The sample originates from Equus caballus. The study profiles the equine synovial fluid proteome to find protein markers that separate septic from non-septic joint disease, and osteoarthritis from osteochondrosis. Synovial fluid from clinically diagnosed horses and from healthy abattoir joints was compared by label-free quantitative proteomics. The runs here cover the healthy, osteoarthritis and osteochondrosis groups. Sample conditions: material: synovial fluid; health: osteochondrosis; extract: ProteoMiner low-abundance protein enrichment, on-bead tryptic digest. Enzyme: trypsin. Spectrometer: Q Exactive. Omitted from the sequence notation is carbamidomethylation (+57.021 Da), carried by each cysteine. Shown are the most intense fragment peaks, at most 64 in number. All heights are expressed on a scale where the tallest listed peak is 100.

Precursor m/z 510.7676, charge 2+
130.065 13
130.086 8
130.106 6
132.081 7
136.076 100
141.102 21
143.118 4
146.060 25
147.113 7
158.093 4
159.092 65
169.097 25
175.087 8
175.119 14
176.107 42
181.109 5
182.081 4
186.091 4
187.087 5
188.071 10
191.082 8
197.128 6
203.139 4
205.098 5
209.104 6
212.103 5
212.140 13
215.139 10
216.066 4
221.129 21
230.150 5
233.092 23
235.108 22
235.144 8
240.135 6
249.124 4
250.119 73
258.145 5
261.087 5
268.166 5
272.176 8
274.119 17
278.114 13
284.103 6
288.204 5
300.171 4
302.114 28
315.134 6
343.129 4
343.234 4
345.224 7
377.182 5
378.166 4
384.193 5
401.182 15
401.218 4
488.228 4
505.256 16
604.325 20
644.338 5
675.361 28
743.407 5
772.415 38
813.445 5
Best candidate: FTPAVCGLR
Estimated confidence: 0.99
Could also be: none in contention
Chemical formula: C45H73N13O12S; Calculated monoisotopic mass: 1019.5222 Da; Precursor error: -1.6 ppm; Cleavages seen: 7 of 8; Measured neutral mass: 1019.521 Da; Order not shown by the fragments: F1-T2
Marked peaks: 772.415 (y7) | 675.361 (y6) | 221.129 (a2) | 604.325 (y5) | 505.256 (y4) | 175.119 (y1) | 345.224 (y3) | 288.204 (y2) | 488.228 (y4-NH3) | 249.124 (b2) | 158.093 (y1-NH3)